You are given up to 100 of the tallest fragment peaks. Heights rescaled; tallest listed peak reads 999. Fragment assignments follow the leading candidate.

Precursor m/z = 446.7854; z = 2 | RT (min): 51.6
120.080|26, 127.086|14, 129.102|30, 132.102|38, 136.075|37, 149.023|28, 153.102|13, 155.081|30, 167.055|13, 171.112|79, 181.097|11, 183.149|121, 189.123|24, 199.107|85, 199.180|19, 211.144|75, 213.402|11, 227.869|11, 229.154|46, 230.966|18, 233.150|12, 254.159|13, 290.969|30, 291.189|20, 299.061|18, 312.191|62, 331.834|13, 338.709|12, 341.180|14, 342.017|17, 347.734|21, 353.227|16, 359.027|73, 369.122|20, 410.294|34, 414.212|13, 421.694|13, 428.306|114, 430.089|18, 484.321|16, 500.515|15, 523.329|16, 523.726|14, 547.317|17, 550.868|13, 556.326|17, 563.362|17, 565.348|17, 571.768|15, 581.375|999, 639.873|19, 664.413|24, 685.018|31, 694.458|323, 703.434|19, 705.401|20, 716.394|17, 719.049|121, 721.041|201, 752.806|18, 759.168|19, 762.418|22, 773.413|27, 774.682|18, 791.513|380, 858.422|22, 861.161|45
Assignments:
mz,ion
132.102,y(1)
229.154,y(2)
484.321,y(4)
581.375,y(5)
291.189,y(5)++
694.458,y(6)
347.734,y(6)++
791.513,y(7)
199.107,b(2)
312.191,b(3)
565.348,b(5)
664.413,b(6)
211.144,y(2)-H2O
181.097,b(2)-H2O
171.112,a(2)
254.159,int PR
353.227,int PRV
563.362,int PLPRV
Potential peptides:
- TPLPRVPL (confident, 99%)
Elemental formula: C42H73N11O10 | Monoisotopic mass: 891.5542 Da | Cleavages seen: 7 of 7 | Protein match: Transcription initiation factor TFIID subunit 6 (TAF6, P49848) | Residues: 120-127 | Precursor neutral mass: 891.556 Da

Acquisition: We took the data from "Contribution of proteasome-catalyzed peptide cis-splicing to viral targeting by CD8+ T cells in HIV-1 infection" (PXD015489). The sample originates from Homo sapiens. The study asks whether proteasome-catalyzed peptide cis-splicing generates HLA class I-bound HIV-1 epitopes on infected cells. HLA-I peptides were immunoprecipitated from HIV-1-infected and uninfected human cell lines (C8166 T cells and CD4.221 single HLA allele transfectants) and sequenced de novo by LC-MS/MS to find spliced viral peptides. The sample: strain: C8166; material: T cell line cells; treatment: HIV-1 IIIB infection; extract: HLA class I-bound peptides (W6/32 immunoprecipitation). No digest: the peptides were measured without adding a protease. The instrument was Orbitrap Fusion Lumos.